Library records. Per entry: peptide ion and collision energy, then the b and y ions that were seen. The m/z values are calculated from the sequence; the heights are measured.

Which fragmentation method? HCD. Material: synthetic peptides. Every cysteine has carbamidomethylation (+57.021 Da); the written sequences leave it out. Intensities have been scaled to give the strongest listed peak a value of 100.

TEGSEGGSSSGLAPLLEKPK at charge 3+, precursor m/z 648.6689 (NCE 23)
(231.098 32) = b2 / (244.166 2) = y2 / (288.119 4) = b3 / (372.261 2) = y3 / (375.151 3) = b4 / (412.766 18) = y7++ / (448.284 5) = y8++ / (501.303 2) = y4 /
(504.194 4) = b5 / (533.337 1) = y10++ / (576.853 1) = y11++ / (614.387 2) = y5 / (620.369 2) = y12++ / (663.885 3) = y13++ / (692.396 5) = y14++ / (720.906 27) = y15++ /
(727.471 2) = y6 / (785.428 12) = y16++ / (824.524 18) = y7 / (828.944 9) = y17++ / (857.455 100) = y18++ / (895.561 5) = y8 / (921.976 3) = y19++ / (936.354 5) = b11 /
(1049.438 3) = b12 / (1065.667 1) = y10 / (1120.475 3) = b13

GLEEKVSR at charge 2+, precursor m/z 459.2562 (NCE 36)
(171.113 46) = b2 / (175.119 27) = y1 / (245.161 5) = y4++ / (262.151 35) = y2 / (300.155 7) = b3 / (309.682 2) = y5++ / (361.219 57) = y3 / (374.203 5) = y6++ /
(430.745 8) = y7++ / (489.314 69) = y4 / (618.357 84) = y5 / (747.400 100) = y6

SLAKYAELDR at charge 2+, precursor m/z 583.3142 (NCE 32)
(175.119 19) = y1 / (201.123 30) = b2 / (272.160 6) = b3 / (290.146 2) = y2 / (400.255 3) = b4 / (403.230 8) = y3 / (447.738 23) = y7++ / (483.256 24) = y8++ /
(532.273 11) = y4 / (539.798 5) = y9++ / (563.319 8) = b5 / (603.310 44) = y5 / (634.356 3) = b6 / (763.398 1) = b7 / (766.373 100) = y6 / (876.483 1) = b8 /
(894.468 23) = y7 / (965.505 31) = y8 / (991.509 2) = b9

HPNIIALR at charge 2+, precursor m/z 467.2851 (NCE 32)
(175.119 22) = y1 / (235.119 41) = b2 / (288.203 3) = y2 / (359.240 17) = y3 / (398.756 28) = y7++ / (462.246 2) = b4 / (472.324 23) = y4 / (585.408 31) = y5 /
(646.367 2) = b6 / (699.451 50) = y6 / (759.451 1) = b7 / (796.504 100) = y7

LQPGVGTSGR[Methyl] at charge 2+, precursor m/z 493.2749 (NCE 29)
(242.150 23) = b2 / (333.188 1) = y3 / (372.704 60) = y8++ / (434.236 2) = y4 / (491.257 13) = y5 / (590.326 5) = y6 / (647.347 10) = y7 / (744.400 100) = y8

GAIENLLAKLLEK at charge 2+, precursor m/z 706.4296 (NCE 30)
(129.066 3) = b2 / (147.113 24) = y1 / (242.150 55) = b3 / (276.155 33) = y2 / (371.193 81) = b4 / (389.239 30) = y3 / (502.324 41) = y4 / (521.337 8) = y9++ /
(585.858 14) = y10++ / (642.400 16) = y11++ / (677.919 6) = y12++ / (701.456 2) = y6 / (814.540 2) = y7 / (910.536 14) = b9 / (927.624 2) = y8 / (1023.620 10) = b10 /
(1041.667 100) = y9 / (1136.704 13) = b11 / (1170.709 69) = y10 / (1265.746 5) = b12 / (1283.793 4) = y11

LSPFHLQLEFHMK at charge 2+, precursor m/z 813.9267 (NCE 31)
(147.113 15) = y1 / (201.123 8) = b2 / (278.153 29) = y2 / (298.176 2) = b3 / (415.212 21) = y3 / (445.245 2) = b4 / (562.281 23) = y4 / (582.303 18) = b5 /
(591.808 57) = y9++ / (665.342 17) = y10++ / (675.354 12) = b11++ / (691.323 13) = y5 / (695.388 13) = b6 / (713.869 100) = y11++ / (740.874 3) = b12++ / (757.385 30) = y12++ /
(804.407 20) = y6 / (823.446 11) = b7 / (932.466 31) = y7 / (936.530 7) = b8 / (1045.550 53) = y8 / (1065.573 16) = b9 / (1182.609 37) = y9 / (1212.641 21) = b10 /
(1329.677 11) = y10 / (1426.730 9) = y11

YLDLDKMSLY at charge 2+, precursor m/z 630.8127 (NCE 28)
(182.081 35) = y1 / (277.155 37) = b2 / (295.165 10) = y2 / (392.182 29) = b3 / (483.734 2) = b8++ / (505.266 3) = b4 / (513.238 1) = y4 / (549.281 1) = y9++ /
(620.293 5) = b5 / (641.333 8) = y5 / (748.388 2) = b6 / (756.360 23) = y6 / (869.444 20) = y7 / (879.428 6) = b7 / (966.460 25) = b8 / (984.471 100) = y8 /
(1079.544 17) = b9 / (1097.555 14) = y9

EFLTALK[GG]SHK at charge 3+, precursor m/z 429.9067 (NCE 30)
(147.113 17) = y1 / (277.118 4) = b2 / (284.172 7) = y2 / (307.174 4) = y4++ / (363.716 23) = y5++ / (371.204 19) = y3 / (399.235 47) = y6++ / (449.759 100) = y7++ /
(506.301 32) = y8++ / (579.835 2) = y9++ / (613.342 30) = y4 / (726.426 27) = y5 / (797.463 22) = y6 / (898.510 10) = y7

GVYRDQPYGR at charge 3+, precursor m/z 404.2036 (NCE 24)
(157.097 10) = b2 / (175.119 4) = y1 / (232.140 3) = y2 / (246.632 7) = y4++ / (395.204 6) = y3 / (446.225 3) = y7++ / (492.257 16) = y4 / (518.746 2) = b9++ /
(527.757 100) = y8++ / (591.289 2) = b5 / (719.347 6) = b6 / (735.342 1) = y6

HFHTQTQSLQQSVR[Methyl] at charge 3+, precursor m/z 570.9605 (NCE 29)
(189.135 20) = y1 / (285.135 14) = b2 / (316.180 5) = y5++ / (326.154 19) = b5++ / (375.235 26) = y3 / (376.677 20) = b6++ / (440.707 30) = b7++ / (484.223 48) = b8++ /
(503.294 56) = y4 / (523.241 14) = b4 / (631.352 100) = y5 / (651.300 17) = b5 / (744.436 29) = y6 / (752.347 14) = b6 / (831.468 74) = y7 / (880.406 7) = b7 /
(959.527 12) = y8 / (967.438 13) = b8 / (1060.575 6) = y9

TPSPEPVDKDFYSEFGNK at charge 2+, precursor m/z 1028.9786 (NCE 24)
(199.108 10) = b2 / (261.156 8) = y2 / (318.177 16) = y3 / (465.246 22) = y4 / (512.235 27) = b5 / (594.288 8) = y5 / (773.365 32) = y13++ / (823.383 33) = b8 /
(844.384 8) = y7 / (870.394 7) = b15++ / (886.412 94) = y15++ / (929.928 100) = y16++ / (955.926 21) = b17++ / (978.455 14) = y17++ / (991.452 17) = y8 / (1066.505 11) = b10 /
(1106.479 9) = y9 / (1234.574 20) = y10 / (1349.601 12) = y11 / (1545.722 35) = y13 / (1592.712 26) = b14 / (1739.780 11) = b15 / (1858.849 9) = y16

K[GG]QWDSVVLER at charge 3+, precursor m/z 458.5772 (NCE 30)
(175.119 27) = y1 / (209.126 2) = y3++ / (258.661 6) = y4++ / (279.145 1) = b3++ / (304.162 16) = y2 / (371.204 12) = b2 / (380.175 3) = b5++ / (417.246 63) = y3 /
(516.314 100) = y4 / (600.306 1) = b9++ / (615.382 9) = y5 / (672.310 7) = b4 / (702.414 8) = y6 / (759.342 25) = b5 / (817.441 3) = y7 / (858.410 13) = b6 /
(957.479 1) = b7